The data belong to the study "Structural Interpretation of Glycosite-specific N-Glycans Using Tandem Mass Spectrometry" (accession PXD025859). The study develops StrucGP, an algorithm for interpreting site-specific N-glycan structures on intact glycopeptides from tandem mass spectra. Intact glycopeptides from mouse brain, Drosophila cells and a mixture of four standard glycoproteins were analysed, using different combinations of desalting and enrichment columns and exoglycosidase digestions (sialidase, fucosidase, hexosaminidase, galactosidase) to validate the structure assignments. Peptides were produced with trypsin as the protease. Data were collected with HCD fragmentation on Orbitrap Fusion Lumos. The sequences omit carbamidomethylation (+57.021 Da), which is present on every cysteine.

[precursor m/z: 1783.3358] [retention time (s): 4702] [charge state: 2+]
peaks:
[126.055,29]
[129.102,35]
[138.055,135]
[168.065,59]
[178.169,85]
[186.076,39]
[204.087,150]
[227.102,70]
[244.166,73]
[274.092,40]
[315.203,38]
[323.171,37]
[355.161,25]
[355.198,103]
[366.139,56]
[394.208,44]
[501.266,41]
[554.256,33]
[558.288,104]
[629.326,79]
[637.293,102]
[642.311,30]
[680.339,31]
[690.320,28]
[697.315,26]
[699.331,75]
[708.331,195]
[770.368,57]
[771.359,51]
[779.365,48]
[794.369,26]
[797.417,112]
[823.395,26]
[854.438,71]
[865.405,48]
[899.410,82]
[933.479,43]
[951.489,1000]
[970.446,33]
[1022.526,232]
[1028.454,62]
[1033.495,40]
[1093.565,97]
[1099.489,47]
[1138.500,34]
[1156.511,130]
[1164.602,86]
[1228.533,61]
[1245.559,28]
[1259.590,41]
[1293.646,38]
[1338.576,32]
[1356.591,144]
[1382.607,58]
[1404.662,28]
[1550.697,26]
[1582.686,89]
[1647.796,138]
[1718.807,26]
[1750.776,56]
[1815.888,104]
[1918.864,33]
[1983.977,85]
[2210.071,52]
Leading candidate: AEPEKSEGAAEEQPEPAPAPEQEAAAPGPAAGGEAPK
Conf.: 99%
Next best: none in contention
Chemical formula: C151H233N41O59
Theoretical neutral mass: 3564.6492 Da
Error: +2.2 ppm
Matched intensity: 66%
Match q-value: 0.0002
Protein: Brain acid soluble protein 1 (Basp1, Q91XV3)
Residues: 87-123
Precursor neutral mass: 3564.657 Da
Labelled peaks: {"y1-H2O": 129.102, "internal EP": 227.102, "y2": 244.166, "y3": 315.203, "internal APGP": 323.171, "internal EQP": 355.161, "internal PEK": 355.198, "internal PGPAA": 394.208, "y5": 501.266, "y6": 558.288, "y7": 629.326, "b6": 642.311, "b7": 771.359, "y9": 797.417, "y10": 854.438, "b9": 899.410, "y11-H2O": 933.479, "y11": 951.489, "b10": 970.446, "y12": 1022.526, "y13": 1093.565, "b11": 1099.489, "y14": 1164.602, "b12": 1228.533, "y15": 1293.646, "b13-H2O": 1338.576, "b13": 1356.591, "b15": 1582.686, "y18": 1647.796, "b17": 1750.776, "y20": 1815.888, "b19": 1918.864, "y22": 1983.977, "y24": 2210.071}